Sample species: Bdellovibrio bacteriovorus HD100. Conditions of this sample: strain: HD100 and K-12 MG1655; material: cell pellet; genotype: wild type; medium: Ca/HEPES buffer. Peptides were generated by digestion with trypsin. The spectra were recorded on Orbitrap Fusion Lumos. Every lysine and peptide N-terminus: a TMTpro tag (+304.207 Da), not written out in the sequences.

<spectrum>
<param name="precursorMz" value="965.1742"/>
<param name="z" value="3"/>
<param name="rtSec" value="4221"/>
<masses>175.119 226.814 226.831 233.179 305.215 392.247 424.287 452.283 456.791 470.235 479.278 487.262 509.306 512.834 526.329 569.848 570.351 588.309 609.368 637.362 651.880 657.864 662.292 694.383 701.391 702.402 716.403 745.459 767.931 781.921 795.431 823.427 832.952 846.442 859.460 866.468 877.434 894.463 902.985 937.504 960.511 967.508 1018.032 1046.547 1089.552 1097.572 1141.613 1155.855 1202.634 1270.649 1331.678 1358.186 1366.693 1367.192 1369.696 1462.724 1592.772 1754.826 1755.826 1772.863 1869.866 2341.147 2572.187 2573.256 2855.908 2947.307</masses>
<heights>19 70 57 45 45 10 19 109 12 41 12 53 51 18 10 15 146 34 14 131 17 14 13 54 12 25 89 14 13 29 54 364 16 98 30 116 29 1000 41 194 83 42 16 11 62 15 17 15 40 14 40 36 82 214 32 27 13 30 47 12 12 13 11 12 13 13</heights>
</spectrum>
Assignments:
m/z 175.12: y1
m/z 305.22: cleaved tag
m/z 392.25: b1
m/z 470.24: y4-NH3
m/z 479.28: b2
m/z 487.26: y4
m/z 512.83: b4++
m/z 570.35: b5++
m/z 588.31: y5
m/z 651.88: b6++
m/z 701.39: y6
m/z 716.40: b7++
m/z 781.92: b8++
m/z 846.44: b9++
m/z 859.46: y8
m/z 894.46: b10-NH3++
m/z 902.99: b10++
m/z 960.51: y9
m/z 967.51: b11++
m/z 1018.03: b12++
m/z 1046.55: b13++
m/z 1089.55: y10
m/z 1202.63: y11
m/z 1331.68: y12
m/z 1462.72: y13
m/z 1754.83: y15
m/z 1755.83: y15 isotope
m/z 1869.87: y16
What it could be: {"SSKLDYEMELETGTLTPSQR": 0.99}
Mods: only the fixed ones
Intensity explained: 52%
Bonds covered: 16 of 19
Source protein: Uncharacterized protein (Bd1235, Q6MNL3)
Location: 127-146
Taxon: Bdellovibrio bacteriovorus